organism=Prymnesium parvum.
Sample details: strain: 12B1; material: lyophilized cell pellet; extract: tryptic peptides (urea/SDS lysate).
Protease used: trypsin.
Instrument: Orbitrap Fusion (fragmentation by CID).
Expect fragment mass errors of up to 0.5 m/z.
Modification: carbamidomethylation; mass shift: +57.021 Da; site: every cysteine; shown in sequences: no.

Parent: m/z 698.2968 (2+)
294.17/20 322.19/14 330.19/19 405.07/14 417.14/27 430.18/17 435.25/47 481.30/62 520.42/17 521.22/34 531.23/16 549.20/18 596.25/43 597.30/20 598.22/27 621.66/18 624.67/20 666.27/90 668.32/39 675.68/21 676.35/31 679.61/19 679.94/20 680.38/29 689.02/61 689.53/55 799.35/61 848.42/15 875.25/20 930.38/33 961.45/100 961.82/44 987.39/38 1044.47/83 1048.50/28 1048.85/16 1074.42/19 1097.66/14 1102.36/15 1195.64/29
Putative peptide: FGFGGMMM[Oxidation]NIM[Oxidation]K
Assignment confidence: 95%
Molecular formula: C60H94N14O16S4 | Monoisotopic mass: 1394.5855 Da | Error: -4.6 ppm | Share of listed intensity explained: 39% | Cleavages seen: 9 of 11 | Protein match: Mitochondrial carrier protein (AB1Y20_003624, A0AB34J5C6) | Organism: Prymnesium parvum | Order taken from the database: N9-I10, M11-K12
Assignments: 294.17 [y2] | 521.22 [y4] | 596.25 [y10(2+)] | 597.30 [b6] | 624.67 [y11(2+)] | 668.32 [y5] | 689.02 [precursor-H2O(2+)] | 799.35 [y6] | 875.25 [b8] | 930.38 [y7] | 987.39 [y8] | 1044.47 [y9] | 1074.42 [a10] | 1102.36 [b10]